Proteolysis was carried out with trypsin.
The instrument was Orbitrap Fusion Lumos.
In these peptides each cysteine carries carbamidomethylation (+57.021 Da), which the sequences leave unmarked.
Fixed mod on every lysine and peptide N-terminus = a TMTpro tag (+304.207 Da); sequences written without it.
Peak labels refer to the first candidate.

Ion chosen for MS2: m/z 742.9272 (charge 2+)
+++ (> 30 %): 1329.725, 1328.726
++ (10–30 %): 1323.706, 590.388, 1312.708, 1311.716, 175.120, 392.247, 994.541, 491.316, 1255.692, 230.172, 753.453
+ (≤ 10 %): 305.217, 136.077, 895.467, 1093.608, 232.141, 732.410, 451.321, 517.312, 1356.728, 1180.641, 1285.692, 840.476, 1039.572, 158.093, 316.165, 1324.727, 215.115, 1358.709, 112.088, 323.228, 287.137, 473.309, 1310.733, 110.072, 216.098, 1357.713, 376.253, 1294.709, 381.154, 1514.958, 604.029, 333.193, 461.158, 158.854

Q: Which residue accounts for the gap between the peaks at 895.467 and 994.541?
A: The gap equals 99.074 and corresponds to valine (V), which has a residue mass of 99.068.

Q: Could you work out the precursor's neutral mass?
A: A neutral mass of 1483.840 Da follows from (m/z − 1.00728) × 2.

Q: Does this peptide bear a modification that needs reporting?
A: None.

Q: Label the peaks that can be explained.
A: 112.088: immonium R-NH3 | 136.077: immonium Y | 158.093: y1-NH3 | 175.120: y1 | 215.115: y2-NH3 | 232.141: y2 | 287.137: internal-SQA | 305.217: tag ion | 316.165: y3-NH3 | 333.193: y3 | 392.247: b1 | 473.309: b2-H2O | 491.316: b2 | 517.312: y5 | 590.388: b3 | 732.410: y7 | 753.453: b4 | 840.476: b5 | 895.467: y8 | 994.541: y9 | 1039.572: b7 | 1093.608: y10 | 1310.733: b10

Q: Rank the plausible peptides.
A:
- SVVYSQAITGR (confidence 99%)

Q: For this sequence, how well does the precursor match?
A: theoretical_mz=742.9232; error=+5.3 ppm.

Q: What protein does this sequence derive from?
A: Versican core protein (Vcan, Q62059), residues 412 to 422.

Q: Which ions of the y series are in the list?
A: y1, y2, y3, y5, y7, y8, y9 and y10.

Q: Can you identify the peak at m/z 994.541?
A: Peak m/z 994.541 -> y9: the last 9 residues (VYSQAITGR), charge 1+.